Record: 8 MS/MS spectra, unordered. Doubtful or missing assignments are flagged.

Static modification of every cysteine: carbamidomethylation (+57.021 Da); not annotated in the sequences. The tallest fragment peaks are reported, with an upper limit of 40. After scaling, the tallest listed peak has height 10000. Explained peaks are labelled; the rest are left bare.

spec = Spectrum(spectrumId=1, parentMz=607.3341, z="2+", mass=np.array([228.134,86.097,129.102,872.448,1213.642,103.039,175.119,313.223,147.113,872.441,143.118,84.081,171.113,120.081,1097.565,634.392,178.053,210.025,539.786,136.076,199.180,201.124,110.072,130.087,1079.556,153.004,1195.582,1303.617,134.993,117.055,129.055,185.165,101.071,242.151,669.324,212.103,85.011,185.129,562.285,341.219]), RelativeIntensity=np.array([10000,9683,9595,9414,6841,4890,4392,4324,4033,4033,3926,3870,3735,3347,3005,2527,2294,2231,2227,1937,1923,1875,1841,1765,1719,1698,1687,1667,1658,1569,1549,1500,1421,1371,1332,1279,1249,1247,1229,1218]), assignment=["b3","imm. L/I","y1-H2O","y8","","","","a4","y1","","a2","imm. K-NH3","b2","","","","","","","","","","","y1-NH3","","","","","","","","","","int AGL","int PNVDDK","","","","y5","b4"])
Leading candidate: VAGLPNVDDKGK at M+1 - 80%

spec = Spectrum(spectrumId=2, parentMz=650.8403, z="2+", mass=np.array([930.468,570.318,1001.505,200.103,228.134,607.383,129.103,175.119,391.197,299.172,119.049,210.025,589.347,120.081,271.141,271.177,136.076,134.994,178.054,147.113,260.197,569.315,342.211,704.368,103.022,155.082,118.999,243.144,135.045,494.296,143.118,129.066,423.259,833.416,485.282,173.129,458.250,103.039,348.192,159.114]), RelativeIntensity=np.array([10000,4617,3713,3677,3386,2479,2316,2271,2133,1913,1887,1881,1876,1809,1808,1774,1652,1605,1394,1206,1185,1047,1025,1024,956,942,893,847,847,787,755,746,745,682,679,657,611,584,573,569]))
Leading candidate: unassigned

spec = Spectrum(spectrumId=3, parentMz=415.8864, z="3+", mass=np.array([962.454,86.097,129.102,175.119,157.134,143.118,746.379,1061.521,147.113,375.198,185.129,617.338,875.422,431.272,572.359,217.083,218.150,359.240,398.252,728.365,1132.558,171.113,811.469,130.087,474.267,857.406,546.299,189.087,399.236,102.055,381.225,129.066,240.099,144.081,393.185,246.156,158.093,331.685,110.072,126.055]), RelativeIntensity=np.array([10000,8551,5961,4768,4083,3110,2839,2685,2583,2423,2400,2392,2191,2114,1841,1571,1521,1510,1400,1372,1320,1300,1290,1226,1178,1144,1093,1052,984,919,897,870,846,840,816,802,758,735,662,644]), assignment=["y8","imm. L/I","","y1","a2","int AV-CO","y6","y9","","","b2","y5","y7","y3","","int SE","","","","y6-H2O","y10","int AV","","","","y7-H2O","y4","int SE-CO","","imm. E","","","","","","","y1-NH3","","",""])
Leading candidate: LAVSEEADKQR - 99%
Molecular formula: C51H88N16O20; Error: +1.0 ppm; Bonds covered: 9 of 10; From protein: T-complex protein 1 subunit epsilon (CCT5, P40413); Order taken from the database: K9-Q10

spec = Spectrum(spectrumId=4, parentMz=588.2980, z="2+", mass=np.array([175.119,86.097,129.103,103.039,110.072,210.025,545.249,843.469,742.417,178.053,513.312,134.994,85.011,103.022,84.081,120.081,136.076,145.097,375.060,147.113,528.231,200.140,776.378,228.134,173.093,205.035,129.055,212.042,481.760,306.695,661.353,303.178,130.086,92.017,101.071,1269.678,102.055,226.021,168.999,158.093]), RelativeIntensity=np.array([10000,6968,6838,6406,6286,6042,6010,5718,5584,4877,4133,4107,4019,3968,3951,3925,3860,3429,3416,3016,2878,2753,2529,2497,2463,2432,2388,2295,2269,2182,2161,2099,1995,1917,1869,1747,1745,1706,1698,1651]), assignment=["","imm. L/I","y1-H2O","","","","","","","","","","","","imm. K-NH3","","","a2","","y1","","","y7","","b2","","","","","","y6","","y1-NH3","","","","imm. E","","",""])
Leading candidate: TANLDGETNLK - 85%
Molecular formula: C48H82N14O20; Error: -1.3 ppm; Bonds covered: 4 of 10; Order taken from the database: T1-A2, N3-L4, G6-L10

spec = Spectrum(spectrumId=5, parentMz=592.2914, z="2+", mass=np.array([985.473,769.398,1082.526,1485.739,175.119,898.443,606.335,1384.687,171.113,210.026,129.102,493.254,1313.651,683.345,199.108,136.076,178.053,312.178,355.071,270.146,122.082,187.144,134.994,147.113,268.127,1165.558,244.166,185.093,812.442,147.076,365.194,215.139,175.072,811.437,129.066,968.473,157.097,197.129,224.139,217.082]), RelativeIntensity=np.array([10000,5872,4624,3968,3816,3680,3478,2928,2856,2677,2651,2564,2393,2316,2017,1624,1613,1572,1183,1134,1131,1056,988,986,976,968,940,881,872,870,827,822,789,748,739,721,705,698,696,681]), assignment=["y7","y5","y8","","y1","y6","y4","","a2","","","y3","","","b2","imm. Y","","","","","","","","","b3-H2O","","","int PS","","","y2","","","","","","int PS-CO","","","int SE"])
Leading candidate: TPSEYIQW[Trp->Kynurenin]R - 90%
Molecular formula: C53H78N14O17; Error: +1.1 ppm; Bonds covered: 8 of 8; Order taken from the database: none

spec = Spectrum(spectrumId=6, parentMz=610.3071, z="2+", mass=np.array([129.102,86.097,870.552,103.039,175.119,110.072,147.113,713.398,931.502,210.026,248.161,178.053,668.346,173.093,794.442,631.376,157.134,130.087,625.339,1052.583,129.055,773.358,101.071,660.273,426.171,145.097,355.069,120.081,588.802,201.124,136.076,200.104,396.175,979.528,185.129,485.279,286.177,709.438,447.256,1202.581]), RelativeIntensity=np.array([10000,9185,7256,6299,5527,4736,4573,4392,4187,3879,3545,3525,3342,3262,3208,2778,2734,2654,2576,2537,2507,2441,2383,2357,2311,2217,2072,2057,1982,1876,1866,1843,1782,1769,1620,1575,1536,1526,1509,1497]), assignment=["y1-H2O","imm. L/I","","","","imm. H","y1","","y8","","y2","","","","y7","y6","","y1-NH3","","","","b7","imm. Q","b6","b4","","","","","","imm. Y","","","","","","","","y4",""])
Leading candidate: [Carbamyl]-GSTHYALAQTK - 60%

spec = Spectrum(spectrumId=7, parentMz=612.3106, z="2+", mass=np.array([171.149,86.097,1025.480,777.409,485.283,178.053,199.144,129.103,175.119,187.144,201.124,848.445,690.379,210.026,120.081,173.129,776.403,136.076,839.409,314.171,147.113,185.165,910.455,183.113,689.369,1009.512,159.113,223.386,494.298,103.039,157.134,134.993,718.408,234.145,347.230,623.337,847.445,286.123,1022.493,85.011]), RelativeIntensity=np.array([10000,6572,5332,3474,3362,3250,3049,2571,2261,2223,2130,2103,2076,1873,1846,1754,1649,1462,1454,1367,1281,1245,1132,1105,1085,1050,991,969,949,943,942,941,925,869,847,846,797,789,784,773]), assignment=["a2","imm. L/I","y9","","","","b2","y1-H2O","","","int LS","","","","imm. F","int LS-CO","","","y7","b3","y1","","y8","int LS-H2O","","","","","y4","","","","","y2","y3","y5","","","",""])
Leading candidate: VVDASEEFLSK - 99%
Molecular formula: C54H86N12O20; Error: -1.2 ppm; Bonds covered: 8 of 10; From protein: GMP synthase [glutamine-hydrolyzing] (GUA1, P38625); Order taken from the database: S5-E6

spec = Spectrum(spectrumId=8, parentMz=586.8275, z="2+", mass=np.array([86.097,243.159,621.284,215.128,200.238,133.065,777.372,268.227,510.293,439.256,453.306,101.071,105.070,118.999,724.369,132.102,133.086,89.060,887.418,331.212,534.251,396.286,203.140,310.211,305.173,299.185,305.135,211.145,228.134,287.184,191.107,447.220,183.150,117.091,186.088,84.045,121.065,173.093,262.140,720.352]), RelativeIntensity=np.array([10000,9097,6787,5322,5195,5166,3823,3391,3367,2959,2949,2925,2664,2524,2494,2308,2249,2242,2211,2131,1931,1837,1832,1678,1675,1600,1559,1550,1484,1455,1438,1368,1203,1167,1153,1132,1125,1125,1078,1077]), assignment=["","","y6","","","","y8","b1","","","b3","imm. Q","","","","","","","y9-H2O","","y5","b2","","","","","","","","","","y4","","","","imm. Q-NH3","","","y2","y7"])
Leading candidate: [Myristoyl]-GQGVSSGQDK - 90%
Molecular formula: C51H89N13O18; Error: -3.8 ppm; Bonds covered: 7 of 9; From protein: 26S proteasome regulatory subunit 4 homolog (RPT2, P40327); Order taken from the database: G7-Q8, D9-K10

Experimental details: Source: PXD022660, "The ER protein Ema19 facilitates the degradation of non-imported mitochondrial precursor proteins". Organisms in this study: Chlamydomonas reinhardtii and Saccharomyces cerevisiae. For digestion, trypsin was used. The instrument was Q Exactive HF. These are deconvoluted peaks, so an ion of higher charge, the precursor included, can appear at its 1+ m/z.